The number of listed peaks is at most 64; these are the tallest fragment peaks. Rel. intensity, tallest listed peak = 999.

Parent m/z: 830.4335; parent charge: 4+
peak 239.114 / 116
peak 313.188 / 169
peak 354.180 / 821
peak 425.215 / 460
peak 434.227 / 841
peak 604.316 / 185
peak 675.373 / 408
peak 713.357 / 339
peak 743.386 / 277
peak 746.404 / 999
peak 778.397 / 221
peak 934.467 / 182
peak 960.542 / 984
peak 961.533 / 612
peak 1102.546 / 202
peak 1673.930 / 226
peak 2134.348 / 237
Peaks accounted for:
  434.227 y4
  675.373 y6
  746.404 y7
  960.542 y9
  313.188 internal-QAI
  425.215 internal-PQQA
Sequence: LVYPPFFM[Oxidation]GLGASVYYPQQAITIAQITGEK (about even, 60%); alternatively something else (about even, 40%)
Precursor neutral mass: 3317.705 Da

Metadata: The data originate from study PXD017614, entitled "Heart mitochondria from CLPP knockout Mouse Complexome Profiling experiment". Sample: Mus musculus. Sample conditions: material: heart mitochondria; extract: digitonin, BN-PAGE gel slices. The proteins underwent trypsin digestion. Recorded on Q Exactive. Fragments with a clear isotope pattern were recalculated as singly charged ions.